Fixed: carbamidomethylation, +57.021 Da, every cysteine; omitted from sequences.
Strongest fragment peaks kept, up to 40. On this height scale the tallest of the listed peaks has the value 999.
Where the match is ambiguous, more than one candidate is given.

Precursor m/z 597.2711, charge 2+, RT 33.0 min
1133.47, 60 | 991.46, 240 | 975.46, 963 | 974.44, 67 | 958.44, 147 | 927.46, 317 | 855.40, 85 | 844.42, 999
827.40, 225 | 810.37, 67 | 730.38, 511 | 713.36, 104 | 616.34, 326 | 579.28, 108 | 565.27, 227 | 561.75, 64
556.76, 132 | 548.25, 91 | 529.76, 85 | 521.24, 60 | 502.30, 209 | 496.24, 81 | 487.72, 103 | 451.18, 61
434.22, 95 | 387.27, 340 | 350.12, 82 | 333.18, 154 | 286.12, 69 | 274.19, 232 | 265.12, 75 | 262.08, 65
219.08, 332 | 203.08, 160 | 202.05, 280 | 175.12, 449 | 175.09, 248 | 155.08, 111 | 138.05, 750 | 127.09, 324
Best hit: AM[Oxidation]MNNNDLVR
Match probability: 70%
Next best: AMM[Oxidation]NNNDLVR, probability 30%
Fragment assignments under the best match: {"175.12": "y1", "274.19": "y2", "387.27": "y3", "502.30": "y4", "616.34": "y5", "730.38": "y6", "844.42": "y7", "975.46": "y8", "561.75": "y9^2+", "219.08": "b2", "350.12": "b3", "713.36": "y6-NH3", "827.40": "y7-NH3", "958.44": "y8-NH3", "529.76": "y9-CH4SO^2+", "155.08": "b2-CH4SO", "286.12": "b3-CH4SO", "565.27": "p-CH4SO^2+"}

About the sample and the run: The biological source of the sample is Homo sapiens. The fragmentation method was HCD.